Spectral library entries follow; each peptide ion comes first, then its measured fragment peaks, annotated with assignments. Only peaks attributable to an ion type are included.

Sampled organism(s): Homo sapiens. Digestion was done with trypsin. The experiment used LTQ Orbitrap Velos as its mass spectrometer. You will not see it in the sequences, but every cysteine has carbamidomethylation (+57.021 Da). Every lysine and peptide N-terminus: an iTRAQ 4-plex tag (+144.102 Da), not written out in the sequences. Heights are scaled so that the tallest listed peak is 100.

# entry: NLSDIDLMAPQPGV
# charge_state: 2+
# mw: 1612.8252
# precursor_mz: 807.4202
#1 '101.071','2' imm. Q
#2 '104.053','4' imm. M
#3 '118.086','1' y1+
#4 '127.087','6' internal-PG-CO
#5 '141.102','2' internal-AP-CO
#6 '155.082','37' internal-PG
#7 '157.097','1' y2-H2O+
#8 '169.097','2' internal-AP
#9 '175.108','12' y2+
#10 '198.124','9' internal-PQ-CO
#11 '226.119','36' internal-PQ
#12 '229.119','2' internal-DI
#13 '231.158','3' a1+
#14 '254.150','3' y3-H2O+
#15 '259.153','22' b1+
#16 '272.161','100' y3+
#17 '297.156','3' internal-APQ
#18 '344.242','4' a2+
#19 '372.237','12' b2+
#20 '382.209','4' y4-H2O+
#21 '431.275','2' a3+
#22 '441.259','9' b3-H2O+
#23 '459.269','9' b3+
#24 '480.245','3' y5-NH3+
#25 '497.272','1' y5+
#26 '556.286','8' b4-H2O+
#27 '557.275','3' b4-NH3+
#28 '574.297','76' b4+
#29 '659.386','3' a5+
#30 '687.381','12' b5+
#31 '784.397','4' b6-H2O+
#32 '802.407','65' b6+
#33 '887.497','2' a7+
#34 '915.491','9' b7+
Assignment confidence: 0.99